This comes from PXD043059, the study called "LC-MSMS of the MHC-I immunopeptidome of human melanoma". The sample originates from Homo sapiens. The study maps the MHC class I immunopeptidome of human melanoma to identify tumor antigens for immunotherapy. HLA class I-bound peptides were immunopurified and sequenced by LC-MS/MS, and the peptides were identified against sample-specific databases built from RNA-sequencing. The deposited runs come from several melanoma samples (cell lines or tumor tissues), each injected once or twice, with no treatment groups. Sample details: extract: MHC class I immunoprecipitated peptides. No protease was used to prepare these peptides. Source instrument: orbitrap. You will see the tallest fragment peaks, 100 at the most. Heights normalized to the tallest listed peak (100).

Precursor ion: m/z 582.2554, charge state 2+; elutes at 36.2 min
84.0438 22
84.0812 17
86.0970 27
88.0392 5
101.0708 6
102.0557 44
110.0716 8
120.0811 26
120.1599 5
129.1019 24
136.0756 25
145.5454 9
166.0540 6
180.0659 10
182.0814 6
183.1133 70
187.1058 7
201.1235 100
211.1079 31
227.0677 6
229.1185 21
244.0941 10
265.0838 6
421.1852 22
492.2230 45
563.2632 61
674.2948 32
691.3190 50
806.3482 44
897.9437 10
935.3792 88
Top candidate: EVEDQAARDM
Confidence in the match: 99%
PTMs: none
Theoretical neutral mass: 1162.4925 Da
Mass error: +3.3 ppm
Backbone bonds with an ion: 7 of 9
From protein: ATP-dependent RNA helicase DDX42 (DDX42, Q86XP3)
Position in protein: 122-131
Ions assigned: {"a2": 201.1235, "y8": 935.3792, "y5": 563.2632, "y6": 691.3190, "y4": 492.2230, "y7": 806.3482, "a1": 102.0557, "y6-NH3": 674.2948, "b2-H2O": 211.1079, "imm(E-H2O)": 84.0438, "y3": 421.1852, "b2": 229.1185, "internal DQ": 244.0941, "y2": 265.0838, "imm(Q)": 101.0708, "imm(D)": 88.0392}